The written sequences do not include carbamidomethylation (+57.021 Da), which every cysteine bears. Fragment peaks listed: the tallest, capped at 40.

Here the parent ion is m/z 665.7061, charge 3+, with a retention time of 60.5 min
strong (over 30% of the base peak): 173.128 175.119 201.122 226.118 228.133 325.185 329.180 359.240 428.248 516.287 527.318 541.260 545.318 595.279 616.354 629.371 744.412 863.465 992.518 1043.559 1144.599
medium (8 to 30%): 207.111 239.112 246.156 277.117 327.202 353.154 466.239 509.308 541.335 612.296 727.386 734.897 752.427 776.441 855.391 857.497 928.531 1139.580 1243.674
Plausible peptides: {"TVQVVPQVTDAIQAWIAR": "secure, 99%"}
Theoretical neutral mass: 1994.0949 Da
Precursor error: +0.8 ppm
Bonds covered: 15 of 17
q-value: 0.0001
Measured neutral mass: 1994.096 Da
Interpreted peaks: y1+ at 175.119, y2+ at 246.156, y3+ at 359.240, y4+ at 545.318, y5+ at 616.354, y6+ at 744.412, y7+ at 857.497, y8+ at 928.531, y9+ at 1043.559, y10+ at 1144.599, y11+ at 1243.674, y13++ at 734.897, b2+ at 201.122, b3+ at 329.180, b4+ at 428.248, b5+ at 527.318, b7+ at 752.427, y6-NH3+ at 727.386, b5-H2O+ at 509.308, a2+ at 173.128, PQ internal at 226.118, VQ internal at 228.133, VPQ internal at 325.185, VQV internal at 327.202, PQVTD internal at 541.260, PQVTDA internal at 612.296
Apparently also in the isolation window: THNLEPYFESFINNLR [z=3] - b2+ at 239.112, b3+ at 353.154, b4+ at 466.239, y4+ at 516.287, b5+ at 595.279, y5+ at 629.371, y6+ at 776.441, b7+ at 855.391, y7+ at 863.465, y8+ at 992.518, y9+ at 1139.580

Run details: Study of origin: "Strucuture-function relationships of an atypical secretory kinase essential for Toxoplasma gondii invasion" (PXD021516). Sample: Toxoplasma gondii GT1. Digestion protease: trypsin. Acquisition instrument: Q Exactive Plus.